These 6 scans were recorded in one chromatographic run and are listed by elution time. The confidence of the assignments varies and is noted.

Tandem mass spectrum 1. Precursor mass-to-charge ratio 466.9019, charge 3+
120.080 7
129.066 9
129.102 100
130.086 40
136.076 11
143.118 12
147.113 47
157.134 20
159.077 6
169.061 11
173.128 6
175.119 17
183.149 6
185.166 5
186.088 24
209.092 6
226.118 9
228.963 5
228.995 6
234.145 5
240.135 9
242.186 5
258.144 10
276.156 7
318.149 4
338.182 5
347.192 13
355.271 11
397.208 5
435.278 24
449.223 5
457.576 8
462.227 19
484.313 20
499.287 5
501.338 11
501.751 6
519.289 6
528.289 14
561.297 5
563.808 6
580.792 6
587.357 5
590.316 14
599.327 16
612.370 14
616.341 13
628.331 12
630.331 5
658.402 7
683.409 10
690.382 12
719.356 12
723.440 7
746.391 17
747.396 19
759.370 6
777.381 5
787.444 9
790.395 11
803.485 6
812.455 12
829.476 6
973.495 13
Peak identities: 129.102 (y1-18) | 130.086 (y1-17) | 136.076 (immonium Y) | 147.113 (y1) | 234.145 (y2) | 242.186 (b2) | 397.208 (y3) | 499.287 (b4) | 501.751 (b8^2) | 628.331 (b5) | 759.370 (b6)
Peptide: KLNE(me)EMKDYSK (60%) or K(me)LNEEMKDYSK (20%) or KLNEE(me)MKDYSK (5%)

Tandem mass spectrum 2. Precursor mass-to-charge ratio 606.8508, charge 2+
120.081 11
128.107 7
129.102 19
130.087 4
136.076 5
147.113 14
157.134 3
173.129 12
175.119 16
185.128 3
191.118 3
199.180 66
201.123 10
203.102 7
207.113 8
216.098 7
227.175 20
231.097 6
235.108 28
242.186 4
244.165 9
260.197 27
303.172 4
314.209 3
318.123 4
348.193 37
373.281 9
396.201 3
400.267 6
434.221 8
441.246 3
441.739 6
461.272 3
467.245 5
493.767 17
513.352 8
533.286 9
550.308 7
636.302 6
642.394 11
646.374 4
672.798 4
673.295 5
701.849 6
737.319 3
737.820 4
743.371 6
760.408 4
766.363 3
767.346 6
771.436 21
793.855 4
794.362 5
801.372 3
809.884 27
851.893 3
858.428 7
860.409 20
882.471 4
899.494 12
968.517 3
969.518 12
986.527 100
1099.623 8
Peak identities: nothing assigned
Peptide: unknown

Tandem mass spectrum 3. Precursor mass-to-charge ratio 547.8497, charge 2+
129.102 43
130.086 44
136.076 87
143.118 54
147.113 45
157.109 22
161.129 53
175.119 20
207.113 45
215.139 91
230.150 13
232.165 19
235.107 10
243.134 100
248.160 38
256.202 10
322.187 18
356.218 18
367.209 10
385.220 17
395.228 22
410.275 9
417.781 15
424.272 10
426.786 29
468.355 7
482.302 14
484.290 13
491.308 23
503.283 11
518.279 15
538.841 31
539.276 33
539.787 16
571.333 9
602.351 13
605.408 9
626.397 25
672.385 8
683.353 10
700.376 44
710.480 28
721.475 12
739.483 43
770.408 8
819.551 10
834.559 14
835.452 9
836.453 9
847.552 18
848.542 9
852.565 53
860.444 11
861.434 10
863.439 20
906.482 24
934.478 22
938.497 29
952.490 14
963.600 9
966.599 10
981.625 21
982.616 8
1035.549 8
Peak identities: 129.102 (y1-18) | 130.086 (y1-17) | 147.113 (y1) | 215.139 (a2) | 230.150 (y2-18) | 243.134 (b2) | 248.160 (y2) | 256.202 (internal-LK(me)) | 356.218 (b3) | 367.209 (y3-18) | 385.220 (y3) | 417.781 (y7-18^2) | 424.272 (b7^2) | 426.786 (y7^2) | 468.355 (internal-ILK(me)V) | 482.302 (y8-18^2) | 484.290 (y4) | 491.308 (y8^2) | 538.841 (parent-18^2) | 626.397 (y5) | 710.480 (b6) | 721.475 (y6-18) | 739.483 (y6) | 834.559 (y7-18) | 852.565 (y7) | 963.600 (y8-18)
Peptide: LEILK(me)VHTK (90%)
Intensity explained: 50% | Order not fixed by the main ion series: none

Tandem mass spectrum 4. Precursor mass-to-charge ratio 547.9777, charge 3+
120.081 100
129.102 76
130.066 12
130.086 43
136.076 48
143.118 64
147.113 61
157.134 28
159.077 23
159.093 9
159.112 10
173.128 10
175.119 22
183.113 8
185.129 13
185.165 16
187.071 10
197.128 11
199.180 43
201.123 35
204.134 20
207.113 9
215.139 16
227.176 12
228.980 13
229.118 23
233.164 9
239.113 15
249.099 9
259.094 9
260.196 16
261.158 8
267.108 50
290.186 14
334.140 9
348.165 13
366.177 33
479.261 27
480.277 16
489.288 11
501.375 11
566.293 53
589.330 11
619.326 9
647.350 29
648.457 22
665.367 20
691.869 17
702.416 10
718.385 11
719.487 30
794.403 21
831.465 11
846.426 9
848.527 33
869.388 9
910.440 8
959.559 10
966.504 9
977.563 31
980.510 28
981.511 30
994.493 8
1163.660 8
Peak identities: 120.081 (immonium F) | 129.102 (y1-18) | 130.086 (y1-17) | 147.113 (y1) | 173.128 (internal-LS-28) | 183.113 (internal-LS-18) | 201.123 (internal-LS) | 229.118 (internal-EV) | 239.113 (a2) | 249.099 (b2-18) | 259.094 (internal-EE) | 260.196 (y2) | 267.108 (b2) | 290.186 (internal-FK(me)) | 348.165 (b3-18) | 366.177 (b3) | 479.261 (b4) | 480.277 (y8-18^2) | 489.288 (y8^2) | 501.375 (y4) | 566.293 (b5) | 647.350 (b6-18) | 665.367 (b6) | 691.869 (b12^2) | 719.487 (y6) | 794.403 (b7) | 848.527 (y7) | 959.559 (y8-18) | 977.563 (y8) | 1163.660 (y10)
Peptide: HEVLSVEEAFK(me)VLK (90%)
Intensity explained: 59% | Order not fixed by the main ion series: H1-E2, A9-F10, K11-V12

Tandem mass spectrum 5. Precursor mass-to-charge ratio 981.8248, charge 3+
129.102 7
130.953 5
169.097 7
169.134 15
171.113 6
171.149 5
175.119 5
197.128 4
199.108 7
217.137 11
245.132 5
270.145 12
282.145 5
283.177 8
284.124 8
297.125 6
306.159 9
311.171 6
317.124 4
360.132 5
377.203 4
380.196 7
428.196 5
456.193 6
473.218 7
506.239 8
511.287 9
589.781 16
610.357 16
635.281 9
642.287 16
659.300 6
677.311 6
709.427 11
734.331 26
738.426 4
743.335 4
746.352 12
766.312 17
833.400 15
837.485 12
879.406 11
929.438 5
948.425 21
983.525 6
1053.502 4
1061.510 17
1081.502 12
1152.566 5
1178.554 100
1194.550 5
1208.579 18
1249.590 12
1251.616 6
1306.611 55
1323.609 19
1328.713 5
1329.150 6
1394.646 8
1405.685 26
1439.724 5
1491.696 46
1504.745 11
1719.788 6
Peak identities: 169.097 (b2-18) | 169.134 (internal-PV-28) | 171.113 (internal-TP-28) | 175.119 (y1) | 197.128 (internal-PV) | 199.108 (internal-TP) | 217.137 (internal-LM-28) | 245.132 (internal-LM) | 270.145 (b3-18) | 283.177 (internal-PGK) | 284.124 (internal-EPG) | 306.159 (y2) | 311.171 (internal-PVN) | 317.124 (internal-NW(ox)) | 506.239 (y4) | 511.287 (internal-PGKEV) | 589.781 (y10^2) | 610.357 (internal-PGKEVV) | 635.281 (y5) | 642.287 (internal-PVNW(ox)E) | 879.406 (y7) | 929.438 (b8) | 1081.502 (y9) | 1178.554 (y10) | 1249.590 (y11) | 1306.611 (y12) | 1323.609 (b12-17) | 1405.685 (y13) | 1439.724 (b13) | 1504.745 (y14)
Peptide: VSTPVNW(ox)EPGKEVVVGAPTTLMEAEMR (55%) or VSTPVNWEP(ox)GKEVVVGAPTTLMEAEMR (10%) or VSTP(ox)VNWEPGKEVVVGAPTTLMEAEMR (5%)

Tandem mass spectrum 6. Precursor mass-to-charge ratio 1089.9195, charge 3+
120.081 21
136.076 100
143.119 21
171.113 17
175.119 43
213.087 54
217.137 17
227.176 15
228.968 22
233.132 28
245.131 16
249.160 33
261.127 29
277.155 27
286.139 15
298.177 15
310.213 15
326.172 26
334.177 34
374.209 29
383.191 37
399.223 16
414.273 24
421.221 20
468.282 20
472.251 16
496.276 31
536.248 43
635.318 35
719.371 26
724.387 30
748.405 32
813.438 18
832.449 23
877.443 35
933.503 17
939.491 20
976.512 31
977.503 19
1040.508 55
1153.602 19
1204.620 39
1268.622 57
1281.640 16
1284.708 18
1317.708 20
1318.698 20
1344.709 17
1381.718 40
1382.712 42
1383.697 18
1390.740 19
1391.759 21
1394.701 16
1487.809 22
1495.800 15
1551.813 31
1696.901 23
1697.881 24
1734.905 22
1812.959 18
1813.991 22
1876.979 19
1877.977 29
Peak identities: 136.076 (immonium Y) | 143.119 (a2) | 171.113 (b2) | 175.119 (y1) | 213.087 (internal-PD) | 227.176 (internal-II) | 249.160 (internal-YL-28) | 277.155 (internal-YL) | 286.139 (internal-DIG) | 326.172 (internal-LPD) | 334.177 (b3) | 383.191 (internal-GLPD) | 399.223 (internal-DIGI) | 421.221 (y3) | 472.251 (y4-64) | 496.276 (internal-PDIGI) | 536.248 (y4) | 635.318 (y5) | 719.371 (b8) | 748.405 (y6) | 832.449 (b9) | 877.443 (y7) | 933.503 (b10) | 976.512 (y8-64) | 1040.508 (y8) | 1153.602 (y9) | 1204.620 (y10-64) | 1268.622 (y10) | 1317.708 (y11-64) | 1381.718 (y11) | 1382.712 (y11+i) | 1390.740 (b15) | 1487.809 (b16) | 1551.813 (y13) | 1876.979 (y16) | 1877.977 (y16+i)
Peptide: AVYLSGGALTSSLGLPDIGIIDLYELVDM(ox)VR as its M+1 isotope (90%)
Intensity explained: 67% | Order not fixed by the main ion series: A1-V2, L4-A8, S11-L15, D17-I18, G19-I20, M29-V30

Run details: The sample: organism: Metallosphaera javensis and Candidatus Micrarchaeota ARM-1; material: whole cells; treatment: co-culture with symbiont ARM-1. The protease here was trypsin. Which instrument and fragmentation? Orbitrap Exploris 480 and HCD.